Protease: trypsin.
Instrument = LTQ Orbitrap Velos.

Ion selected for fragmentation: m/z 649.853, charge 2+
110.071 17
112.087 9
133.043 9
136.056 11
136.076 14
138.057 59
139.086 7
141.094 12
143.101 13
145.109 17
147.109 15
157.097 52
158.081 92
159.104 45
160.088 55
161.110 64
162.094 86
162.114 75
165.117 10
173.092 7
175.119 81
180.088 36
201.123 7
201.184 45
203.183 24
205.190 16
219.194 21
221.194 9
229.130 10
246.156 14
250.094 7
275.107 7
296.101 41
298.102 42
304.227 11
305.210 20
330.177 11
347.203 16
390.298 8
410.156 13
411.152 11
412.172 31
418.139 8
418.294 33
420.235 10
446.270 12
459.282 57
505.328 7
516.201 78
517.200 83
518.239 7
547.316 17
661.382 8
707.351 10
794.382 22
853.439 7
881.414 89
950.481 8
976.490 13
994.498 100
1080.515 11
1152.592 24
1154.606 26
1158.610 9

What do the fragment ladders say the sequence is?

The neutral mass is 1297.691 Da for the 2+ precursor at m/z 649.853.

The y series goes from the C-terminus, and its starting value is water plus a proton (19.018):
y1 175.119: +156.101 = R
y2 246.156: +71.037 = A
y3 347.203: +101.047 = T
y4 446.270: +99.067 = V
y5 547.316: +101.046 = T
y6 707.351: +160.035 = C(+57.02)
y7 794.382: +87.031 = S
y8 881.414: +87.032 = S
Remainder from the last y ion to MH+: 417.28 = L/I with the terminal +304.21

b series read N-terminus first; origin at a proton (1.007):
b1 418.294: +417.287 = L/I with the terminal +304.21
b2 505.328: +87.034 = S
b? 853.439: +348.111 = residues left unassigned

Matched to [+304.2054]-ISSC[+57.0215]TVTAR, 1297.697 Da calc. Note that the steps do not separate L from I.

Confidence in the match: 99%
Fragment assignments: imm. R-NH3 = 112.087 | imm. C(cam) = 133.043 | y1 = 175.119 | y2-NH3 = 229.130 | y2 = 246.156 | whole tag = 305.210 | y3-NH3 = 330.177 | y3 = 347.203 | a1 = 390.298 | b1 = 418.294 | y4 = 446.270 | b2 = 505.328 | y5 = 547.316 | y6 = 707.351 | y7 = 794.382 | b5 = 853.439 | y8 = 881.414